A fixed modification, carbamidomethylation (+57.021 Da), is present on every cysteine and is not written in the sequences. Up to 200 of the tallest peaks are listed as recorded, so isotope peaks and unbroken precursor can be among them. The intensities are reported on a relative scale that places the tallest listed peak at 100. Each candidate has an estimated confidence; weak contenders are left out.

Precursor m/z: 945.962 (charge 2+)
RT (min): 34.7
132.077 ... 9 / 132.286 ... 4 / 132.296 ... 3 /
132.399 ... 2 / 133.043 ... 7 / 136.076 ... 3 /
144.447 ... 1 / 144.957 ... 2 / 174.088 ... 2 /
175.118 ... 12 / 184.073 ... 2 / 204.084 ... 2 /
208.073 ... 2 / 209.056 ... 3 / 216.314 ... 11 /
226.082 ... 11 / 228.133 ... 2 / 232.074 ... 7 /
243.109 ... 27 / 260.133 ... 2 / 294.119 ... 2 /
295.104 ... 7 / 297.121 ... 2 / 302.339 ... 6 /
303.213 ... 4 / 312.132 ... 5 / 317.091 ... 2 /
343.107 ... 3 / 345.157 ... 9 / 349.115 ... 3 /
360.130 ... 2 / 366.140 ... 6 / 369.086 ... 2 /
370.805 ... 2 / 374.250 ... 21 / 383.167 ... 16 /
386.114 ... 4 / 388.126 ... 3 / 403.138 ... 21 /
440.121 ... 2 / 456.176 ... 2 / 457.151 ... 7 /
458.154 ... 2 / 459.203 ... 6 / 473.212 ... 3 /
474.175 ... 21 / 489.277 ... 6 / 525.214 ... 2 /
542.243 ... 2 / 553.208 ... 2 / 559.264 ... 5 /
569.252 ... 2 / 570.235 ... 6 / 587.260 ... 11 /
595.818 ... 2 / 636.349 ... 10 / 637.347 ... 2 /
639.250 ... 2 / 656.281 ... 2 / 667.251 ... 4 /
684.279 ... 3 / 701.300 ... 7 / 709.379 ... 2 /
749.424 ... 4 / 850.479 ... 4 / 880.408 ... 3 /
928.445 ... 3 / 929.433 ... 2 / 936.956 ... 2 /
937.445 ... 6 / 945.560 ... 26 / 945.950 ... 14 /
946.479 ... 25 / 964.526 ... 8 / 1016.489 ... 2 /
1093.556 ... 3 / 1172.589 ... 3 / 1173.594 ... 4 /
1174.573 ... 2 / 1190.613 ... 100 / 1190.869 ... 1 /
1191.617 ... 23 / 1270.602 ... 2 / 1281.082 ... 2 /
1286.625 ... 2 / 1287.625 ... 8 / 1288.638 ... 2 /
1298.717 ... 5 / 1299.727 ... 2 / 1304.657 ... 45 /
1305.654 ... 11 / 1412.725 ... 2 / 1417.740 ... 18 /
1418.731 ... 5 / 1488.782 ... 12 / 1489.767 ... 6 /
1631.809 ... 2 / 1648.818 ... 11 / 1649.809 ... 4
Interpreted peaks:
mz,ion
175.118,y1 +R
303.213,y2 +K
374.250,y3 +A
489.277,y4 +D
636.349,y5 +F
749.424,y6 +I
850.479,y7 +T
964.526,y8 +N
1093.556,y9 +E
1190.613,y10 +P
595.818,y10 2+
1304.657,y11 +N
1417.740,y12 +L
709.379,y12 2+
1488.782,y13 +A
1648.818,y14 +C
243.109,b2 +NQ
403.138,b3 +C
474.175,b4 +A
587.260,b5 +L
701.300,b6 +N
1172.589,y10-H2O
1173.594,y10-NH3
1287.625,y11-NH3
226.082,b2-NH3
386.114,b3-NH3
457.151,b4-NH3
569.252,b5-H2O
570.235,b5-NH3
684.279,b6-NH3
559.264,a5
936.956,parent-H2O 2+
937.445,parent-NH3 2+
228.133,int(LN)
232.074,int(CA)
345.157,int(CAL)
360.130,int(QCA)
459.203,int(CALN)
133.043,immonium C(cam)
458.154,b4-NH3 13C
637.347,y5 13C
1191.617,y10 13C
1288.638,y11-NH3 13C
1305.654,y11 13C
1649.809,y14 13C
Ranking:
1. NQCALNPENTIFDAKR - near certain, 99%
Mods: only the fixed ones
Calculated mass: 1889.9054 Da
Intensity explained: 68%
From protein: Cytosolic HSP70 (QR46_4664, A0A132NNL3)
Residues: 78-93

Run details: The sample derives from Giardia duodenalis assemblage B. The protein sample was treated with trypsin for digestion. Acquisition details: instrument Q Exactive HF, fragmentation HCD.